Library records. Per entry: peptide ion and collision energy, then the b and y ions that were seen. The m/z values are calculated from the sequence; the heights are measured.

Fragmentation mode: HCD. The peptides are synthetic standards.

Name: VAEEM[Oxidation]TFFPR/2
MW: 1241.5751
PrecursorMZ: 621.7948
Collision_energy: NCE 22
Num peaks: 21
171.113 60 b(2)
175.119 7 y(1)
272.172 100 y(2)
300.155 25 b(3)
407.699 4 y(6) 2+
419.240 73 y(3)
429.198 15 b(4)
472.221 10 y(7) 2+
536.742 48 y(8) 2+
566.309 25 y(4)
572.261 43 y(9) 2+
576.233 11 b(5)
667.356 34 y(5)
677.281 6 b(6)
814.392 30 y(6)
824.349 14 b(7)
943.434 38 y(7)
971.418 17 b(8)
1068.471 2 b(9)
1072.477 49 y(8)
1143.514 17 y(9)

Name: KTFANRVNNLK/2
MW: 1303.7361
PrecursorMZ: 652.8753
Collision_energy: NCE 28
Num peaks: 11
147.113 40 y(1)
230.150 22 b(2)
523.281 57 b(9) 2+
579.823 92 b(10) 2+
588.828 100 y(10) 2+
857.495 19 y(7)
928.532 30 y(8)
1045.554 19 b(9)
1075.601 63 y(9)
1158.638 17 b(10)
1176.648 74 y(10)

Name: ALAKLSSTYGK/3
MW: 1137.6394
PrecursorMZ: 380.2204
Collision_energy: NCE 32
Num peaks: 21
147.113 32 y(1)
184.102 1 y(3) 2+
185.128 33 b(2)
204.134 80 y(2)
234.626 2 y(4) 2+
256.166 3 b(3)
367.198 67 y(3)
378.200 1 y(7) 2+
384.261 2 b(4)
442.248 26 y(8) 2+
468.245 29 y(4)
477.766 14 y(9) 2+
497.345 4 b(5)
534.308 2 y(10) 2+
555.277 26 y(5)
584.377 2 b(6)
642.309 85 y(6)
671.409 1 b(7)
755.393 100 y(7)
883.488 9 y(8)
954.525 4 y(9)

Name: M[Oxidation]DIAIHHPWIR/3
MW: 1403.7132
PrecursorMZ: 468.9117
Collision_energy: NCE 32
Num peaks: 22
175.119 12 y(1)
263.070 11 b(2)
286.171 20 y(4) 2+
288.203 4 y(2)
349.171 1 b(6) 2+
354.701 14 y(5) 2+
376.154 6 b(3)
423.230 23 y(6) 2+
447.191 4 b(4)
474.282 10 y(3)
479.772 7 y(7) 2+
515.291 27 y(8) 2+
560.275 2 b(5)
571.335 100 y(4)
571.833 10 y(9) 2+
629.346 7 y(10) 2+
697.334 4 b(6)
708.394 32 y(5)
834.393 1 b(7)
845.453 12 y(6)
958.537 1 y(7)
1029.574 1 y(8)

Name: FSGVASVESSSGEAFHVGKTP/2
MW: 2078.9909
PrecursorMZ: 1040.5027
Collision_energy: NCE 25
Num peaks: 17
391.198 7 b(4)
402.235 28 y(4)
462.235 10 b(5)
549.267 7 b(6)
638.362 12 y(6)
845.408 17 y(17) 2+
864.410 7 b(9)
923.453 22 y(19) 2+
932.447 20 b(19) 2+
966.969 8 y(20) 2+
982.971 100 b(20) 2+
1042.532 13 y(10)
1129.564 11 y(11)
1216.596 15 y(12)
1303.628 25 y(13)
1432.670 25 y(14)
1618.771 14 y(16)